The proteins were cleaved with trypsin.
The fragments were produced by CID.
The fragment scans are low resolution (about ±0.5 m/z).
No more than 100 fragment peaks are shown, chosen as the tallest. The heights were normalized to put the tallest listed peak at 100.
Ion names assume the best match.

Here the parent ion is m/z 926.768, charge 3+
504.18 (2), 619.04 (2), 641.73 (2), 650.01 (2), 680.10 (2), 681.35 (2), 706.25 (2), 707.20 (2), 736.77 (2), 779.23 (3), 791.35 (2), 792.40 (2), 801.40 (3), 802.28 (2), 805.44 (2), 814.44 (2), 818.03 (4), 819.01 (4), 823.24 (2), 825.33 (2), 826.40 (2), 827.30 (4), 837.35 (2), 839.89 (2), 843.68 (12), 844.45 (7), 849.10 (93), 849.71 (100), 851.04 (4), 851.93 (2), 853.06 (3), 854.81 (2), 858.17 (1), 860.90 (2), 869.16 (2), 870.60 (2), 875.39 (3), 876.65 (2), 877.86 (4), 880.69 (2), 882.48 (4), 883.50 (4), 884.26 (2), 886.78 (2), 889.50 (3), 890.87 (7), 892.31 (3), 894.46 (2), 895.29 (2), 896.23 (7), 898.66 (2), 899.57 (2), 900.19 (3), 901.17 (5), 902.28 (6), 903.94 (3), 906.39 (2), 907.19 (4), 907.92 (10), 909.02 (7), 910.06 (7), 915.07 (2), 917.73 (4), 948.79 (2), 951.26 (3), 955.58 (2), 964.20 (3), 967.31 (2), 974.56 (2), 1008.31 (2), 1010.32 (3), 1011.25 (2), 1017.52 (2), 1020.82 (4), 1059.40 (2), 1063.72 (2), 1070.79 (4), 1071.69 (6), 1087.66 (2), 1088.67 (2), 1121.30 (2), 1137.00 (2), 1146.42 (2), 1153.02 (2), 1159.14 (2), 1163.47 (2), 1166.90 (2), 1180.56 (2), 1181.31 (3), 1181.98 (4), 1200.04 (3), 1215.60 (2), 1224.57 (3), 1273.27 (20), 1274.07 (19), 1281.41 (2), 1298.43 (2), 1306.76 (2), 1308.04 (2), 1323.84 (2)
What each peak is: 1224.57 = y22 2+ | 1273.27 = y23 2+ +P | 849.10 = y23 3+
Peptide call: MTPSGYTLDQC(cam)IQ(deam)TGVDNPGHPFIK as its M+1 isotope
Estimated probability: 0.55
Other contenders: MTPSGYTLDQ(deam)C(cam)IQTGVDNPGHPFIK as its M+1 isotope [0.35]
Observed mass: 2777.282 Da (M+1 peak)